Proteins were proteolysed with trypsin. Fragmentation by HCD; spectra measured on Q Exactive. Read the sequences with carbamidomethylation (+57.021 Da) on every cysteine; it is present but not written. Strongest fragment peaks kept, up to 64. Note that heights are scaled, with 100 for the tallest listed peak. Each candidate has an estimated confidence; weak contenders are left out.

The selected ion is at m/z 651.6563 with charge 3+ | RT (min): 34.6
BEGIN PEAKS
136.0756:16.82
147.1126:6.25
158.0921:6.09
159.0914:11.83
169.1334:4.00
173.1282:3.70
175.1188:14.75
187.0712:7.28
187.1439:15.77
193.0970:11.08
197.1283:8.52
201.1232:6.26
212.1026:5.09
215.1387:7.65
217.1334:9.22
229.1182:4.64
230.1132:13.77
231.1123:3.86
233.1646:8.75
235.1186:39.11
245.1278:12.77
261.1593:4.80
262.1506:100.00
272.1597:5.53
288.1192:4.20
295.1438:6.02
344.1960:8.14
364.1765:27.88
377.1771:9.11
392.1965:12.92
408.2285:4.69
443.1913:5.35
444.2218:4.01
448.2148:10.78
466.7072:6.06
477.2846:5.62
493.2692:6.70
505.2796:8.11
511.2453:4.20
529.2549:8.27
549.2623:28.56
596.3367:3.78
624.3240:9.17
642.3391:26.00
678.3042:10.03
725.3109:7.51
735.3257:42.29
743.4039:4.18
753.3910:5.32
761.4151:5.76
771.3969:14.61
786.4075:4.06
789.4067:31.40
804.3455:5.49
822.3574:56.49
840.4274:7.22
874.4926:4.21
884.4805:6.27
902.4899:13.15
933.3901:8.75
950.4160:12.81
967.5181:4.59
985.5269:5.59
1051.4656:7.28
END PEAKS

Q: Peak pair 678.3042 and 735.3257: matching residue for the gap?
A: The residue matching the gap of 57.0215 is glycine (G), residue mass 57.0215.

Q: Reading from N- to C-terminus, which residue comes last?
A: Arginine (R).

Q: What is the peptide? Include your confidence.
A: HPFFIFLTQSGETADSR
Confidence: 99%

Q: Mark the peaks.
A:
y1 +R 175.12
y2 +S 262.15
y3 +D 377.18
y4 +A 448.21
y5 +T 549.26
y6 +E 678.30
y7 +G 735.33
y8 +S 822.36
y9 +Q 950.42
y10 +T 1051.47
b2 +HP 235.12
b4 +FF 529.25
b5 +I 642.34
b6 +F 789.41
b7 +L 902.49
y1-17 158.09
y8-18 804.35
y9-17 933.39
y9-18(2+) 466.71
b3-18 364.18
b4-18 511.25
b5-18 624.32
b6-18 771.40
b7-18 884.48
b8-18 985.53
b8-18(2+) 493.27
a6 761.42
a7 874.49
internal-GE 187.07
internal-LT-28 187.14
internal-LT-18 197.13
internal-TQ-18 212.10
internal-LT 215.14
internal-PF-28 217.13
internal-TQ 230.11
internal-FI-28 233.16
internal-PF 245.13
internal-FI 261.16
internal-GET 288.12
internal-FF 295.14
internal-PFF 392.20
internal-FFI 408.23
internal-PFFI 505.28

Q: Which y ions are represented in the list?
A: y1, y2, y3, y4, y5, y6, y7, y8, y9 and y10.

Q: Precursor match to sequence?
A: Computed m/z 651.6549, giving +2.2 ppm error.